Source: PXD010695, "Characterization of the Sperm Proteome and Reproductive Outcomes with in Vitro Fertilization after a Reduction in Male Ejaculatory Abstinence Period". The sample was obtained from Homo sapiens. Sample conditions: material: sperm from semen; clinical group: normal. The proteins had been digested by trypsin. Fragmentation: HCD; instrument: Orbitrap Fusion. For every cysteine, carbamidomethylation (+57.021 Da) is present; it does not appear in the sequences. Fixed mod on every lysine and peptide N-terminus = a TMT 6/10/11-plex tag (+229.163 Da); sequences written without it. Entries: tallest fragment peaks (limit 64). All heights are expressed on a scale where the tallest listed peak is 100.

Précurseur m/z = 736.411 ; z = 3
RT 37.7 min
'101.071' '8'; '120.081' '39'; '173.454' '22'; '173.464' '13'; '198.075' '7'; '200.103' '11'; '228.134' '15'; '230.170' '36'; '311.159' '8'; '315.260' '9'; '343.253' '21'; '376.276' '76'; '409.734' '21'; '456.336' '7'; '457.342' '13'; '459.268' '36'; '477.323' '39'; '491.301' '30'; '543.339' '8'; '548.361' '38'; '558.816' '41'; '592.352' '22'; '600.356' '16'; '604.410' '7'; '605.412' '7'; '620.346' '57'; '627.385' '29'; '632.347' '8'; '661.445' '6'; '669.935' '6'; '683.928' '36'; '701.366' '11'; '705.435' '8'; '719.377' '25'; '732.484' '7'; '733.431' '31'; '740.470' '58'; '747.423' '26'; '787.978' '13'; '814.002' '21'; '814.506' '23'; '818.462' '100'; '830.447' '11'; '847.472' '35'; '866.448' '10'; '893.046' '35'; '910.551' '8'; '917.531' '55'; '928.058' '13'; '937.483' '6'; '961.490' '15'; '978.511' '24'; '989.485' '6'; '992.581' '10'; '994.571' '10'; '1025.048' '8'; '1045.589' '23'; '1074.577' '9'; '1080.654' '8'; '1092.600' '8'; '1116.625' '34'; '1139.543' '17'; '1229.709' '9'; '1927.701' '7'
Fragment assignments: {"y1 +K": 376.276, "y2 +D": 491.301, "y3 +E": 620.346, "y4 +L": 733.431, "y5 +N": 847.472, "y6 +M": 978.511, "b1 +L": 343.253, "b3 +QE": 600.356, "b4 +F": 747.423, "b5 +A": 818.462, "b6 +V": 917.531, "b7 +Q": 1045.589, "b8 +A": 1116.625, "b9 +L": 1229.709, "y5-NH3": 830.447, "y6-NH3": 961.490, "y7-NH3": 1074.577, "a1": 315.260, "QA internal": 200.103, "VQ internal": 228.134, "imm. Q": 101.071, "imm. F": 120.081, "cleaved tag": 230.170}
Putative IDs:
#1 LQEFAVQALMNLEDK, 0.99
PTMs: only the fixed ones
Molecular formula: C93[13C]8H165N21[15N]2O29S
Theoretical neutral mass: 2206.2073 Da
Cleavages seen: 13 of 14
Protein: Cation channel sperm-associated protein 2 (CATSPER2, Q96P56)
Species: Homo sapiens